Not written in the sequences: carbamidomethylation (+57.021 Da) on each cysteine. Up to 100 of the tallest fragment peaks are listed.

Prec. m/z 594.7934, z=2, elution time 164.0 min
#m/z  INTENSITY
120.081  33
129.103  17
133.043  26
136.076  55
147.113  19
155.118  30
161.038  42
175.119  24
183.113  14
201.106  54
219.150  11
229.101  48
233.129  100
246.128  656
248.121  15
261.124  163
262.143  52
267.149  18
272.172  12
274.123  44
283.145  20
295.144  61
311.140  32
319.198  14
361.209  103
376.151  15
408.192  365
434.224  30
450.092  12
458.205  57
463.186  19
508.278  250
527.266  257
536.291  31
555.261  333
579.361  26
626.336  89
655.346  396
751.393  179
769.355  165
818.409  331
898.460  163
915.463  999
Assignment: CIPYFFVDK
ID confidence: very strong
Runners-up: none
PTMs: only the fixed ones | Theoretical neutral mass: 1187.5685 Da | Explained intensity: 80% | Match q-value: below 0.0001 | From protein: phosphoglucomutase (alpha-D-glucose-1,6-bisphosphate-dependent) (BN1205_033350, A0A0F7USE7) | Position in protein: 351-359 | Species: Toxoplasma gondii | Observed mass: 1187.572 Da | Stretches of unproven order: C1-I2
Fragment annotation: 120.081 immonium F, 129.103 y(1)-H2O, 133.043 a(1), 136.076 immonium Y, 147.113 y(1), 233.129 internal PY-CO, 246.128 a(2), 261.124 internal PY, 262.143 y(2), 267.149 internal FF-CO, 274.123 b(2), 283.145 internal YF-CO, 295.144 internal FF, 311.140 internal YF, 361.209 y(3), 408.192 internal PYF, 458.205 internal YFF, 508.278 y(4), 555.261 internal PYFF, 655.346 y(5), 769.355 internal PYFFVD, 818.409 y(6), 915.463 y(7)

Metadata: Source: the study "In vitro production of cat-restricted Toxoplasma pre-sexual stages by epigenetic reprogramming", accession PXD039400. Organisms in this study: Homo sapiens and Toxoplasma gondii RH. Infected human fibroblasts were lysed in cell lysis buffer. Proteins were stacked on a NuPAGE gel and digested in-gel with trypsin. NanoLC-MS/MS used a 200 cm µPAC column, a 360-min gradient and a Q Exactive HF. Experimental condition: strain: RH AP2XII-1 mAID / AP2XI-2 mAID; material: infected human foreskin fibroblast cells; genotype: AP2XII-1 and AP2XI-2 conditional double knockdown (auxin-inducible degron); treatment: indole-3-acetic acid (AP2 depletion); time: 48 h; medium: DMEM with 10% fetal bovine serum. The enzyme used for digestion was trypsin. What were the spectra measured on? Q Exactive HF.